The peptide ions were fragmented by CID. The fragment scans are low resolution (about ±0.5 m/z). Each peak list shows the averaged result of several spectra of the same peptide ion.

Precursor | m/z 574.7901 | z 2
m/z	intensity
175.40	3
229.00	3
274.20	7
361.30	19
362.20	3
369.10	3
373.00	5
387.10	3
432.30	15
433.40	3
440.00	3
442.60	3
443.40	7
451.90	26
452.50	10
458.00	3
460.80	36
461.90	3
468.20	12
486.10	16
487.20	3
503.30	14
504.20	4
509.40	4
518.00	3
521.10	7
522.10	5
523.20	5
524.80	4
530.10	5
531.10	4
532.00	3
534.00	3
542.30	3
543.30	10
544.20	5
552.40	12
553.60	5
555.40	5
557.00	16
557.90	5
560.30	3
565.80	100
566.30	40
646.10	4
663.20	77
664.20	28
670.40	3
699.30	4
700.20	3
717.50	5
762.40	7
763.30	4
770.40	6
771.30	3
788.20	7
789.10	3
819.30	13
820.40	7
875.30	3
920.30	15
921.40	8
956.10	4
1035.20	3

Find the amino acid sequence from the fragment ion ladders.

The precursor has m/z 574.7901 and charge 2+, which gives a neutral mass of 1147.566 Da.

From the C-terminus, the y series, with water plus one proton (19.018) as its origin:
y2 274.20: +255.18 = maybe R + V; order not shown
y3 361.30: +87.10 = S
y4 432.30: +71.00 = A
y5 503.30: +71.00 = A
y(n) 663.20: +159.90 = maybe C + G; order not shown
y(n) 762.40: +99.20 = V
y(n) 819.30: +56.90 = G
y(n) 920.30: +101.00 = T
Delta (MH+ - last y): 228.27 = maybe D + L/I, or E + V, or M + P, or N + N; order not shown

Reading the b ions from the N-terminus, with a proton (1.007) as the start:
b2 229.00: +227.99 = maybe D + L/I, or E + V, or M + P, or N + N; order not shown
b4 387.10: +158.10 = maybe A + S, or G + T; order not shown
b5 486.10: +99.00 = V
b(n) 788.20: +302.10 = a gap of unknown composition
b(n) 875.30: +87.10 = S
The last b ion falls 255.26 short of MH+ minus water, which corresponds to maybe R + V; order not shown

Combined: <227.99>TGV<159.90>AAS<255.18>. These steps give only the mass of each gap.

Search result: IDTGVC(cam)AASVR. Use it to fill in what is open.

ID accounts for the 227.99 gap (calc. 228.111).
C(cam) accounts for the 159.90 gap (calc. 160.031).
VR accounts for the 255.18 gap (calc. 255.170).
Peptide mass: 1147.566 Da (calculated).

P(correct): 99%
Peak labels: y2 (274.20) | y3 (361.30) | y4 (432.30) | y5 (503.30) | y6 (663.20) | y7 (762.40) | y8 (819.30) | y9 (920.30) | y9^2 (460.80) | b2 (229.00) | b4 (387.10) | b5 (486.10) | b8 (788.20) | b9 (875.30) | y9-H2O^2 (451.90) | b4-H2O (369.10) | b5-H2O (468.20) | b7-H2O (699.30) | b8-H2O (770.40) | parent-H2O^2 (565.80) | y3 M+1 (362.20) | y4 M+1 (433.40) | b5 M+1 (487.20) | y5 M+1 (504.20) | y6 M+1 (664.20) | y7 M+1 (763.30) | b8-H2O M+1 (771.30) | b8 M+1 (789.10) | y8 M+1 (820.40) | y9 M+1 (921.40)